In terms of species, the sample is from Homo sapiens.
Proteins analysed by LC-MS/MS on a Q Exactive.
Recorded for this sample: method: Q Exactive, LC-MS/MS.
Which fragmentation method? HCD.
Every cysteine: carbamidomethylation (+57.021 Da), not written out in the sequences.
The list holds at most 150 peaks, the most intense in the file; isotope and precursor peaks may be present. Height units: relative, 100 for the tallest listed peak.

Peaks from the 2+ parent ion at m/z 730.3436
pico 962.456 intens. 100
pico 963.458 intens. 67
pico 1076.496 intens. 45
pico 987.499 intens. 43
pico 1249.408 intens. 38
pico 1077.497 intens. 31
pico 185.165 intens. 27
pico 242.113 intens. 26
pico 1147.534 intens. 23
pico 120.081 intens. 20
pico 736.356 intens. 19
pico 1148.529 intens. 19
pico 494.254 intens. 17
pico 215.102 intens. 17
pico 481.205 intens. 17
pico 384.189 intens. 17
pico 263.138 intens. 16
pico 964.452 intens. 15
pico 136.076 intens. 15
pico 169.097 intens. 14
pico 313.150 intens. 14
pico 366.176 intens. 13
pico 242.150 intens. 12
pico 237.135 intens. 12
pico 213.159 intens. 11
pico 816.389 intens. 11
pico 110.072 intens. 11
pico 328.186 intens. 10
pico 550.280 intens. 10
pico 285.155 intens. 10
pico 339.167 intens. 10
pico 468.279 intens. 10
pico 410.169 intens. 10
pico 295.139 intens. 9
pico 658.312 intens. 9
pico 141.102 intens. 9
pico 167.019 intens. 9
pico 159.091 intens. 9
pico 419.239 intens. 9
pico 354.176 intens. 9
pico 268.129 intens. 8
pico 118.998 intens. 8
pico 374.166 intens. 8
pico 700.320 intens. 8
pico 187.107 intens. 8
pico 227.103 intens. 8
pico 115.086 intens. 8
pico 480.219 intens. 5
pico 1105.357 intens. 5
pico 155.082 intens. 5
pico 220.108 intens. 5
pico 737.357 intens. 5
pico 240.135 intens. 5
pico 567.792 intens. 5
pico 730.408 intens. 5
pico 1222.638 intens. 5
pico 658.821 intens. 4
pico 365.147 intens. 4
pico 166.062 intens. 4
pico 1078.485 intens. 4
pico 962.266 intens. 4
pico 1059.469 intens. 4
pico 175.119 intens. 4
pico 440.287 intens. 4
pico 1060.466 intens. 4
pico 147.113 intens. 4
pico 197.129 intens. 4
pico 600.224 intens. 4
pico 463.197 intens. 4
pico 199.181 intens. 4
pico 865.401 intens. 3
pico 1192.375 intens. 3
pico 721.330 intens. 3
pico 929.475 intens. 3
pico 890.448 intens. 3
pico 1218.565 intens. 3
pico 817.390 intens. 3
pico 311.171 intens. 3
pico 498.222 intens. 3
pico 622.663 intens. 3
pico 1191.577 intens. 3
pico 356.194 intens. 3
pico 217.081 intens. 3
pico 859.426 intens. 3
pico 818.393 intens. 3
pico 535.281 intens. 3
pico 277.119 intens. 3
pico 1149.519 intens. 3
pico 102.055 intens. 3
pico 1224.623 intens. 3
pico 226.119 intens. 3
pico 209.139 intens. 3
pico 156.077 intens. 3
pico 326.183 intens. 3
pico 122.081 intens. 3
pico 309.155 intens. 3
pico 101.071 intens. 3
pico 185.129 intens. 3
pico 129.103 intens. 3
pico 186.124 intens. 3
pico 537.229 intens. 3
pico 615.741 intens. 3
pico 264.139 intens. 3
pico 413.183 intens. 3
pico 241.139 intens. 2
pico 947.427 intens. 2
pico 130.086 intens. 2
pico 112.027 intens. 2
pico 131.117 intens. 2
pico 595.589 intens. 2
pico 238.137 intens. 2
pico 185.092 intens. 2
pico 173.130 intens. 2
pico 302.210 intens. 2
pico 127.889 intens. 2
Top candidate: SGPAANPEWMRPF
Assignment confidence: 99%
Chemical formula: C66H94N18O18S | Calculated monoisotopic mass: 1458.6714 Da | Error: +0.8 ppm | Matched intensity: 54% | Organism: Homo sapiens | Residues the ladder does not order: S1-G2, P12-F13
Interpreted peaks: 102.055: immonium E, 120.081: immonium F, 141.102: int(PA-CO), 155.082: int(GP), 159.091: immonium W, 169.097: int(PA), 226.119: int(GPA), 227.103: int(PE), 240.135: int(PAA), 242.113: b3, 263.138: y2, 264.139: y2+i, 285.155: a4, 295.139: b4-H2O, 313.150: b4, 354.176: int(PAAN), 356.194: a5, 366.176: b5-H2O, 384.189: b5, 413.183: int(PEW), 419.239: y3, 480.219: b6-H2O, 481.205: b6-NH3, 550.280: y4, 658.312: y11²⁺, 700.320: int(PEWMR), 721.330: precursor-H2O²⁺, 736.356: y5, 737.357: y5+i, 865.401: y6, 962.456: y7, 963.458: y7+i, 1059.469: y8-NH3, 1060.466: y8-NH3+i, 1076.496: y8, 1077.497: y8+i, 1147.534: y9, 1148.529: y9+i, 1218.565: y10